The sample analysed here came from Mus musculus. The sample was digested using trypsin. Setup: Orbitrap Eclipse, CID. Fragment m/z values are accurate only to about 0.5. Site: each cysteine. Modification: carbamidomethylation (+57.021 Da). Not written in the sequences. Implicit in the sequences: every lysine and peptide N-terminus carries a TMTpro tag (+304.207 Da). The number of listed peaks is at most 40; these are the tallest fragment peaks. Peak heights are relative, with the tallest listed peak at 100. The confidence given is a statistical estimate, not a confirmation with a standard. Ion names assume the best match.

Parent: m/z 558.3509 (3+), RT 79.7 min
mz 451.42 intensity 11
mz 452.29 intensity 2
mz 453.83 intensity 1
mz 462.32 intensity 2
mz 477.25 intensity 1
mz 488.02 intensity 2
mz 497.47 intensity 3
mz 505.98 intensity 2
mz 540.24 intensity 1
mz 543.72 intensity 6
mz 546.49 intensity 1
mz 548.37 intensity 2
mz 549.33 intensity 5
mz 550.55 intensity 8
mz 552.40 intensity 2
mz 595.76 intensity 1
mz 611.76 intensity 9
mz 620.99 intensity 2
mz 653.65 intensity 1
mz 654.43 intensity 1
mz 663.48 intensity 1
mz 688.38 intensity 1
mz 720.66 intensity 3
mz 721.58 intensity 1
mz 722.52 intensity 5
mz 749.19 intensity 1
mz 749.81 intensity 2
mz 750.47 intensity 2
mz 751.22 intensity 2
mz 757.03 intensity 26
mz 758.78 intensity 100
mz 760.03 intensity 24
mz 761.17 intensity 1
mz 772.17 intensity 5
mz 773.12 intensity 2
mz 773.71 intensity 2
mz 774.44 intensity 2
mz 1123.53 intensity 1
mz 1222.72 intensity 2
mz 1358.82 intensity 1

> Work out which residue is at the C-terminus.
Lysine, K.

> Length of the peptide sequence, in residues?
9 residues in total.

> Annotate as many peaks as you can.
451.42 [y1] | 611.76 [b8++] | 550.55 [y2] | 720.66 [y4] | 505.98 [b6++] | 452.29 [y1 13C] | 552.40 [precursor-H2O+++] | 1222.72 [b8] | 721.58 [y4 13C]

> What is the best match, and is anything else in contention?
1. RPFFTGLVK: near certain

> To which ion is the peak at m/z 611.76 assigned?
The annotation at m/z 611.76 is b8++, which stands for the first 8 residues (RPFFTGLV), charge 2+.